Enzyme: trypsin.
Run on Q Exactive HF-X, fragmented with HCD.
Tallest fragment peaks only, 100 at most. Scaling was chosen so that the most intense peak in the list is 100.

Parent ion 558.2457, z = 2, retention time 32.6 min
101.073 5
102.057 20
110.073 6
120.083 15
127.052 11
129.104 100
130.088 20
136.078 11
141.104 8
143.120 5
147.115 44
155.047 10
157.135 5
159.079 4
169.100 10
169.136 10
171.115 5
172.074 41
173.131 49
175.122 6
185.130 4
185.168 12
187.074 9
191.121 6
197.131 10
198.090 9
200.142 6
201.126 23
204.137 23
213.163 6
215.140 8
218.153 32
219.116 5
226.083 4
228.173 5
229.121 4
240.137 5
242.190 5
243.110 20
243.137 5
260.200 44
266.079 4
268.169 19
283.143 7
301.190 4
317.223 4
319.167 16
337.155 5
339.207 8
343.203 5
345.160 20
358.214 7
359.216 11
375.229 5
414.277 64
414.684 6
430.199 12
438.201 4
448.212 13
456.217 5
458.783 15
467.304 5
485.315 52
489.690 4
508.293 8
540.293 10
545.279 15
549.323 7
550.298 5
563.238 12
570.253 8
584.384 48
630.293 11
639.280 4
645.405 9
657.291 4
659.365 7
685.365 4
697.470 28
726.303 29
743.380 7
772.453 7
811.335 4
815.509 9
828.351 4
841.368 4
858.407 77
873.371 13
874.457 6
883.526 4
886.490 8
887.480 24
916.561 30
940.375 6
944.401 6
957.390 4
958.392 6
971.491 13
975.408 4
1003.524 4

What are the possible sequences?
  GNAFYDEN(+0.98)GK (prob. 99%)

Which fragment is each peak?
129.104 y1-H2O | 147.115 y1 | 172.074 b2 | 726.303 y6 | 204.137 y2 | 102.057 imm(E) | 130.088 y1-NH3 | 243.110 b3 | 319.167 y3 | 120.083 imm(F) | 873.371 y7 | 448.212 y4 | 563.238 y5 | 430.199 y4-H2O | 136.078 imm(Y) | 155.047 b2-NH3 | 944.401 y8 | 226.083 b3-NH3

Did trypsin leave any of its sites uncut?
No missed cleavages.

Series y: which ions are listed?
y1, y2, y3, y4, y5, y6, y7 and y8.